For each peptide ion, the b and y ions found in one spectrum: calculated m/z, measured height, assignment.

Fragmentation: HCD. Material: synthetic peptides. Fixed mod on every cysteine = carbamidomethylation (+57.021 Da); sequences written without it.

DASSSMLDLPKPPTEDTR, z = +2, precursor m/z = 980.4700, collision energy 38
m/z 175.12 intensiteit 11 = y1+, m/z 187.07 intensiteit 14 = b2+, m/z 274.10 intensiteit 13 = b3+, m/z 276.17 intensiteit 92 = y2+, m/z 391.19 intensiteit 7 = y3+,
m/z 448.17 intensiteit 7 = b5+, m/z 520.77 intensiteit 2 = y9++, m/z 579.21 intensiteit 5 = b6+, m/z 692.29 intensiteit 3 = b7+, m/z 718.34 intensiteit 14 = y6+,
m/z 807.32 intensiteit 5 = b8+, m/z 815.39 intensiteit 88 = y7+, m/z 943.48 intensiteit 10 = y8+, m/z 1040.54 intensiteit 100 = y9+, m/z 1153.62 intensiteit 26 = y10+,
m/z 1268.65 intensiteit 15 = y11+, m/z 1381.73 intensiteit 7 = y12+, m/z 1599.80 intensiteit 1 = y14+

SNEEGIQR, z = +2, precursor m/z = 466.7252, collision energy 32
m/z 175.12 intensiteit 35 = y1+, m/z 202.08 intensiteit 39 = b2+, m/z 303.18 intensiteit 27 = y2+, m/z 331.12 intensiteit 9 = b3+, m/z 366.19 intensiteit 1 = y6++,
m/z 416.26 intensiteit 10 = y3+, m/z 460.17 intensiteit 1 = b4+, m/z 473.28 intensiteit 100 = y4+, m/z 602.33 intensiteit 50 = y5+, m/z 731.37 intensiteit 57 = y6+,
m/z 845.41 intensiteit 1 = y7+

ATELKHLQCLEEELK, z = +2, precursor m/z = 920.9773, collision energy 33
m/z 147.11 intensiteit 64 = y1+, m/z 260.20 intensiteit 53 = y2+, m/z 302.13 intensiteit 75 = b3+, m/z 518.28 intensiteit 32 = y4+, m/z 726.86 intensiteit 76 = b12++,
m/z 791.38 intensiteit 55 = b13++, m/z 1048.50 intensiteit 35 = y8+, m/z 1161.58 intensiteit 36 = y9+, m/z 1298.64 intensiteit 100 = y10+, m/z 1323.67 intensiteit 42 = b11+

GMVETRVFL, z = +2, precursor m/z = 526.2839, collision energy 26
m/z 132.10 intensiteit 11 = y1+, m/z 189.07 intensiteit 41 = b2+, m/z 279.17 intensiteit 19 = y2+, m/z 288.14 intensiteit 15 = b3+, m/z 337.67 intensiteit 4 = b6++,
m/z 387.20 intensiteit 3 = b7++, m/z 417.18 intensiteit 3 = b4+, m/z 432.25 intensiteit 22 = y7++, m/z 460.74 intensiteit 2 = b8++, m/z 497.77 intensiteit 2 = y8++,
m/z 534.34 intensiteit 7 = y4+, m/z 635.39 intensiteit 50 = y5+, m/z 674.33 intensiteit 10 = b6+, m/z 764.43 intensiteit 100 = y6+, m/z 773.40 intensiteit 30 = b7+,
m/z 863.50 intensiteit 79 = y7+, m/z 920.47 intensiteit 18 = b8+

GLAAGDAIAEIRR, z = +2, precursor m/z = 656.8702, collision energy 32
m/z 171.11 intensiteit 22 = b2+, m/z 175.12 intensiteit 30 = y1+, m/z 242.15 intensiteit 33 = b3+, m/z 313.19 intensiteit 4 = b4+, m/z 370.21 intensiteit 1 = b5+,
m/z 414.76 intensiteit 100 = y7++, m/z 444.30 intensiteit 11 = y3+, m/z 472.27 intensiteit 5 = y8++, m/z 485.24 intensiteit 5 = b6+, m/z 500.78 intensiteit 7 = y9++,
m/z 536.30 intensiteit 13 = y10++, m/z 556.27 intensiteit 6 = b7+, m/z 571.82 intensiteit 27 = y11++, m/z 573.35 intensiteit 4 = y4+, m/z 644.38 intensiteit 12 = y5+,
m/z 669.36 intensiteit 3 = b8+, m/z 757.47 intensiteit 5 = y6+, m/z 828.51 intensiteit 8 = y7+, m/z 869.44 intensiteit 2 = b10+, m/z 943.53 intensiteit 3 = y8+,
m/z 1000.55 intensiteit 14 = y9+, m/z 1071.59 intensiteit 6 = y10+, m/z 1138.62 intensiteit 13 = b12+, m/z 1142.63 intensiteit 4 = y11+

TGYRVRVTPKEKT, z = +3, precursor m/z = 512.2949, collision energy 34
m/z 120.07 intensiteit 30 = y1+, m/z 159.08 intensiteit 8 = b2+, m/z 248.16 intensiteit 24 = y2+, m/z 367.21 intensiteit 16 = b6++, m/z 377.20 intensiteit 3 = y3+,
m/z 416.74 intensiteit 3 = b7++, m/z 467.27 intensiteit 42 = b8++, m/z 478.24 intensiteit 4 = b4+, m/z 579.84 intensiteit 100 = b10++, m/z 602.35 intensiteit 4 = y5+,
m/z 644.36 intensiteit 93 = b11++, m/z 703.40 intensiteit 3 = y6+, m/z 708.41 intensiteit 29 = b12++, m/z 717.41 intensiteit 13 = y12++

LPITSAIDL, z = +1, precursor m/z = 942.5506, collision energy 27
m/z 211.14 intensiteit 20 = b2+, m/z 247.13 intensiteit 3 = y2+, m/z 324.23 intensiteit 14 = b3+, m/z 360.21 intensiteit 4 = y3+, m/z 425.28 intensiteit 27 = b4+,
m/z 431.25 intensiteit 1 = y4+, m/z 512.31 intensiteit 15 = b5+, m/z 518.28 intensiteit 2 = y5+, m/z 583.34 intensiteit 100 = b6+, m/z 619.33 intensiteit 13 = y6+,
m/z 696.43 intensiteit 48 = b7+, m/z 732.41 intensiteit 1 = y7+, m/z 811.46 intensiteit 56 = b8+, m/z 829.47 intensiteit 15 = y8+

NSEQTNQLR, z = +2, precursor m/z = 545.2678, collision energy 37
m/z 175.12 intensiteit 69 = y1+, m/z 202.08 intensiteit 38 = b2+, m/z 288.20 intensiteit 33 = y2+, m/z 416.26 intensiteit 26 = y3+, m/z 530.30 intensiteit 32 = y4+,
m/z 631.35 intensiteit 81 = y5+, m/z 759.41 intensiteit 100 = y6+, m/z 888.45 intensiteit 48 = y7+, m/z 975.49 intensiteit 9 = y8+

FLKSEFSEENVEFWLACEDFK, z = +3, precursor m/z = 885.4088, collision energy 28
m/z 147.11 intensiteit 12 = y1+, m/z 261.16 intensiteit 12 = b2+, m/z 294.18 intensiteit 23 = y2+, m/z 409.21 intensiteit 11 = y3+, m/z 538.25 intensiteit 13 = y4+,
m/z 549.26 intensiteit 8 = b9++, m/z 606.28 intensiteit 10 = b10++, m/z 655.82 intensiteit 8 = b11++, m/z 698.28 intensiteit 38 = y5+, m/z 720.34 intensiteit 12 = b12++,
m/z 752.40 intensiteit 13 = b6+, m/z 769.32 intensiteit 100 = y6+, m/z 793.87 intensiteit 6 = b13++, m/z 882.40 intensiteit 67 = y7+, m/z 968.47 intensiteit 10 = b8+,
m/z 1068.48 intensiteit 48 = y8+, m/z 1097.52 intensiteit 13 = b9+, m/z 1211.56 intensiteit 17 = b10+, m/z 1215.55 intensiteit 38 = y9+, m/z 1310.63 intensiteit 7 = b11+,
m/z 1344.59 intensiteit 30 = y10+, m/z 1439.67 intensiteit 11 = b12+, m/z 1586.74 intensiteit 10 = b13+

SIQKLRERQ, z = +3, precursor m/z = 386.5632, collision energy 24
m/z 147.08 intensiteit 1 = y1+, m/z 201.12 intensiteit 5 = b2+, m/z 294.66 intensiteit 1 = y4++, m/z 303.18 intensiteit 1 = y2+, m/z 329.18 intensiteit 1 = b3+,
m/z 351.21 intensiteit 2 = y5++, m/z 415.25 intensiteit 15 = y6++, m/z 432.22 intensiteit 1 = y3+, m/z 457.28 intensiteit 1 = b4+, m/z 479.28 intensiteit 100 = y7++,
m/z 535.83 intensiteit 7 = y8++

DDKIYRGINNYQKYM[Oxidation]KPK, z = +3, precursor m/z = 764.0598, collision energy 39
m/z 147.11 intensiteit 44 = y1+, m/z 231.06 intensiteit 6 = b2+, m/z 244.17 intensiteit 100 = y2+, m/z 359.16 intensiteit 6 = b3+, m/z 372.26 intensiteit 15 = y3+,
m/z 472.24 intensiteit 13 = b4+, m/z 519.30 intensiteit 7 = y4+, m/z 538.28 intensiteit 6 = b9++, m/z 682.36 intensiteit 7 = y5+, m/z 791.40 intensiteit 5 = b6+,
m/z 810.45 intensiteit 7 = y6+, m/z 848.43 intensiteit 7 = b7+, m/z 1075.55 intensiteit 8 = b9+, m/z 1189.60 intensiteit 9 = b10+

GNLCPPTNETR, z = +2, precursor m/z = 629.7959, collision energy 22
m/z 172.07 intensiteit 5 = b2+, m/z 175.12 intensiteit 1 = y1+, m/z 276.17 intensiteit 1 = y2+, m/z 285.16 intensiteit 19 = b3+, m/z 405.21 intensiteit 1 = y3+,
m/z 407.71 intensiteit 20 = y7++, m/z 445.19 intensiteit 28 = b4+, m/z 487.72 intensiteit 19 = y8++, m/z 519.25 intensiteit 1 = y4+, m/z 542.24 intensiteit 1 = b5+,
m/z 544.26 intensiteit 5 = y9++, m/z 601.29 intensiteit 1 = y10++, m/z 620.30 intensiteit 1 = y5+, m/z 717.35 intensiteit 4 = y6+, m/z 740.34 intensiteit 1 = b7+,
m/z 814.41 intensiteit 100 = y7+, m/z 974.44 intensiteit 12 = y8+, m/z 983.43 intensiteit 1 = b9+, m/z 1087.52 intensiteit 1 = y9+